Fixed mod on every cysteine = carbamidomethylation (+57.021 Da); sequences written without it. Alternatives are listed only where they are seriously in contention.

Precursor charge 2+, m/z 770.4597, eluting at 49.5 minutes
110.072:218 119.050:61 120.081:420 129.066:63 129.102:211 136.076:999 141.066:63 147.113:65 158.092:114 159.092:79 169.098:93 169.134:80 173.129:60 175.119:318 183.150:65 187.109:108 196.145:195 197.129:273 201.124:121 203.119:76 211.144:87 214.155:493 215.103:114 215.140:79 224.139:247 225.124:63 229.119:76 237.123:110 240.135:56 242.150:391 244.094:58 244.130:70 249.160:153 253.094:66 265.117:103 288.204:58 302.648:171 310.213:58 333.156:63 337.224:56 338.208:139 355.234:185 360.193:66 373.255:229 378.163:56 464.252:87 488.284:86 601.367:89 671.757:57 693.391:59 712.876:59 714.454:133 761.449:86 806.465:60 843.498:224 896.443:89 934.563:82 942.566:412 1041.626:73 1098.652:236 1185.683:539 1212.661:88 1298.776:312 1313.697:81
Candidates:
  QLISGVVELLDVVR (99%)
Modified residues: none | Calculated mass: 1538.9032 Da | Mass error: +1.1 ppm | Share of listed intensity explained: 51% | Bonds covered: 11 of 13 | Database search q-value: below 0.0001 | Protein: Isoleucine--tRNA ligase, cytoplasmic (EmuJ_000296500, A0A068Y063) | Residues: 1198-1211 | Taxon: Echinococcus multilocularis | Observed mass: 1538.905 Da
Identified fragments: y1-NH3 at 158.092 | int. IS-CO at 173.129 | y1 at 175.119 | int. DV-CO at 187.109 | int. IS at 201.124 | a2 at 214.155 | int. DV at 215.103 | b2-H2O at 224.139 | b2-NH3 at 225.124 | int. VE at 229.119 | b2 at 242.150 | int. SGV at 244.130 | b3-H2O at 337.224 | b3-NH3 at 338.208 | b3 at 355.234 | y3 at 373.255 | y4 at 488.284 | y5 at 601.367 | y6 at 714.454 | p-H2O++ at 761.449 | y7 at 843.498 | y8 at 942.566 | y9 at 1041.626 | y10 at 1098.652 | y11 at 1185.683 | y12 at 1298.776

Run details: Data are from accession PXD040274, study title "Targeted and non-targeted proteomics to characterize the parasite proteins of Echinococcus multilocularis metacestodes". Sample organism: Echinococcus multilocularis. Conditions of this sample: material: metacestode vesicle tissue; method: nanoLC C18, Q Exactive, data-dependent label-free. For digestion, trypsin was used. Fragmentation was done with HCD.